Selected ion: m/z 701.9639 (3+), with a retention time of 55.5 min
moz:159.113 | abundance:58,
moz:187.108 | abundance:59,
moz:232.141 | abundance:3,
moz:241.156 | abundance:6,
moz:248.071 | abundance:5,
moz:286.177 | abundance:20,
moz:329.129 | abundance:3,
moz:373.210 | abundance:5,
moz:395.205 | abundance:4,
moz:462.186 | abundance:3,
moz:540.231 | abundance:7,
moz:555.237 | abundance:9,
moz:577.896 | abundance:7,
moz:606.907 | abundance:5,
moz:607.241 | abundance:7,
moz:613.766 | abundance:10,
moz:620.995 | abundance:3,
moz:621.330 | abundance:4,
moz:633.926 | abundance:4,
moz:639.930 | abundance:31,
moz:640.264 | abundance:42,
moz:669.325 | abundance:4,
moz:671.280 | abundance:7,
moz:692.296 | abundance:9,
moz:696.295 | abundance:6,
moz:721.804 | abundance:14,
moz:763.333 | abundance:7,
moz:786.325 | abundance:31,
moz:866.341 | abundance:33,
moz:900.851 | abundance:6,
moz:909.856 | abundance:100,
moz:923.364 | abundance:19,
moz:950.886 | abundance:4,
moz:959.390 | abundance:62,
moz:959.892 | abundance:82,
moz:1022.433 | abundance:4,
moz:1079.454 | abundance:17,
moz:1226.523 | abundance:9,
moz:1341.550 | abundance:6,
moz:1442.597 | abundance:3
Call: no peptide assigned

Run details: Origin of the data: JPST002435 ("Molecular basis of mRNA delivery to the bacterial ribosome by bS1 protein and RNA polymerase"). Sample origin: Escherichia coli. Recorded for this sample: fraction: peptide SEC fraction 10. The sample was digested using trypsin. Spectra were recorded on Orbitrap Fusion Lumos using HCD fragmentation.